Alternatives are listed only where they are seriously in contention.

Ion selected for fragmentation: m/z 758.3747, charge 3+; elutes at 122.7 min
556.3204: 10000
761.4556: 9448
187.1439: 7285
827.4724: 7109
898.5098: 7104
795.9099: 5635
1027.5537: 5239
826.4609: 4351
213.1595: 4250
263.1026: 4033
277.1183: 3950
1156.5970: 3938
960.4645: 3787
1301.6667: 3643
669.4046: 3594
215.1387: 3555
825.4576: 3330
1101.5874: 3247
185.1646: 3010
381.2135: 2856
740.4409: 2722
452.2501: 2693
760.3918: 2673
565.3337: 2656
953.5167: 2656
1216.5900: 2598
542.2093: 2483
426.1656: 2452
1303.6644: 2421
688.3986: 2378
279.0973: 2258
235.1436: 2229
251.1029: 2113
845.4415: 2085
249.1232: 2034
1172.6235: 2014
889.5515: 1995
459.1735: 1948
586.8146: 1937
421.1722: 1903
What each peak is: y3 = 381.2135; b4 = 421.1722; internal FDY = 426.1656; y4 = 452.2501; y5 = 565.3337; y14^2 = 760.3918; y7 = 761.4556; y15^2 = 795.9099; y16^2 = 845.4415; y8 = 889.5515
Assignment: SAFDYVAGENSDQKPVLASFK [fairly confident]
PTMs: none
Molecular formula: C102H153N25O34
Matched intensity: 24%
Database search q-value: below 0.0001
Taxon: Chlorobaculum tepidum
Residues whose order the peaks leave open: S1-D4, G8-Q13, P15-V16, S19-K21

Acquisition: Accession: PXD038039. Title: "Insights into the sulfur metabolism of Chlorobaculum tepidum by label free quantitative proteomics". Sampled organism(s): Chlorobaculum tepidum TLS. Peptides were generated by digestion with trypsin. Fragmentation was carried out by HCD.